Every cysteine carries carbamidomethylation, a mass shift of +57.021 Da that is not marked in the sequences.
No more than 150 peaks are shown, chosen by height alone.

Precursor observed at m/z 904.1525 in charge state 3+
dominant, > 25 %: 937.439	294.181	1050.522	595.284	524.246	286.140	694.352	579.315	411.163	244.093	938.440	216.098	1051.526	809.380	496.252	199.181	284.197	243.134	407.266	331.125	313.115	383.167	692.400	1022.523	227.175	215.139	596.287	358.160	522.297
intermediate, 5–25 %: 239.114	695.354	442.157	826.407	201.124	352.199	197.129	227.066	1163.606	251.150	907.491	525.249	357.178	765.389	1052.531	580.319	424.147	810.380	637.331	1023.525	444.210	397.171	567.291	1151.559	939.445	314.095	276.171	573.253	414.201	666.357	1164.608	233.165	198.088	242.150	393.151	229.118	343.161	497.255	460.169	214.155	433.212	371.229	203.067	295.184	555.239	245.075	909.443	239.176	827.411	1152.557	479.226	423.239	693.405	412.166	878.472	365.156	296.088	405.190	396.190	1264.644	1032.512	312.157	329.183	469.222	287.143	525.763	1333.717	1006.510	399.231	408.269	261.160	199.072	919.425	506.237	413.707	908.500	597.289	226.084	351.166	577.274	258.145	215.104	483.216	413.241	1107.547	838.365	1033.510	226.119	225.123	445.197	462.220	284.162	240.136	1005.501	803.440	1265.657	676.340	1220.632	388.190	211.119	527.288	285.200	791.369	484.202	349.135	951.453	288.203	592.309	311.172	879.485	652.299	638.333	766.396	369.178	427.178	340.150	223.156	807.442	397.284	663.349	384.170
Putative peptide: GDTHLAVDQLILGILEDSQIGDLFK, 99%
PTMs: none
Formula: C121H196N30O40
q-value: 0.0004
Annotation: 294.18 -> y2+, 407.27 -> y3+, 522.30 -> y4+, 579.32 -> y5+, 692.40 -> y6+, 907.49 -> y8+, 1022.52 -> y9+, 1151.56 -> y10+, 1264.64 -> y11+, 411.16 -> b4+, 524.25 -> b5+, 595.28 -> b6+, 694.35 -> b7+, 809.38 -> b8+, 405.19 -> b8++, 937.44 -> b9+, 469.22 -> b9++, 1050.52 -> b10+, 525.76 -> b10++, 1163.61 -> b11+, 1333.72 -> b13+, 276.17 -> y2-H2O+, 393.15 -> b4-H2O+, 506.24 -> b5-H2O+, 577.27 -> b6-H2O+, 676.34 -> b7-H2O+, 791.37 -> b8-H2O+, 396.19 -> b8-H2O++, 919.43 -> b9-H2O+, 1032.51 -> b10-H2O+, 383.17 -> a4+, 496.25 -> a5+, 567.29 -> a6+, 666.36 -> a7+, 909.44 -> a9+, 198.09 -> internal SQ-H2O, 199.18 -> internal LI-CO, 201.12 -> internal DL-CO, 203.07 -> internal DS, 211.12 -> internal TH-CO, 214.16 -> internal QL-CO, 215.10 -> internal VD, 215.14 -> internal LE-CO, 216.10 -> internal SQ, 223.16 -> internal HL-CO, 225.12 -> internal LE-H2O, 227.07 -> internal ED-H2O, 227.18 -> internal LI, 229.12 -> internal DL, 233.17 -> internal LF-CO, 239.11 -> internal TH, 242.15 -> internal QL, 243.13 -> internal LE, 244.09 -> internal DQ, 245.08 -> internal ED, 251.15 -> internal HL, 261.16 -> internal LF, 284.20 -> internal LAV, 286.14 -> internal AVD, 311.17 -> internal SQI-H2O, 313.12 -> internal DSQ-H2O, 329.18 -> internal SQI, 331.13 -> internal DSQ, 340.15 -> internal LED-H2O, 343.16 -> internal VDQ, 352.20 -> internal THL, 357.18 -> internal DQL, 358.16 -> internal LED, 397.28 -> internal LILG, 413.24 -> internal GILE, 414.20 -> internal AVDQ, 423.24 -> internal THLA, 444.21 -> internal DSQI, 445.20 -> internal LEDS, 460.17 -> internal EDSQ, 285.20 -> internal LAV isotope, 287.14 -> internal AVD isotope, 295.18 -> y2+ isotope, 384.17 -> a4+ isotope, 408.27 -> y3+ isotope, 412.17 -> b4+ isotope, 497.26 -> a5+ isotope, 525.25 -> b5+ isotope, 580.32 -> y5+ isotope, 596.29 -> b6+ isotope, 597.29 -> b6+ 2nd isotope, 693.41 -> y6+ isotope, 695.35 -> b7+ isotope, 810.38 -> b8+ isotope, 908.50 -> y8+ isotope, 938.44 -> b9+ isotope, 939.45 -> b9+ 2nd isotope, 1023.53 -> y9+ isotope, 1033.51 -> b10-H2O+ isotope, 1051.53 -> b10+ isotope, 1052.53 -> b10+ 2nd isotope, 1152.56 -> y10+ isotope, 1164.61 -> b11+ isotope, 1265.66 -> y11+ isotope

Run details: enzyme=trypsin. Precursors were fragmented using HCD.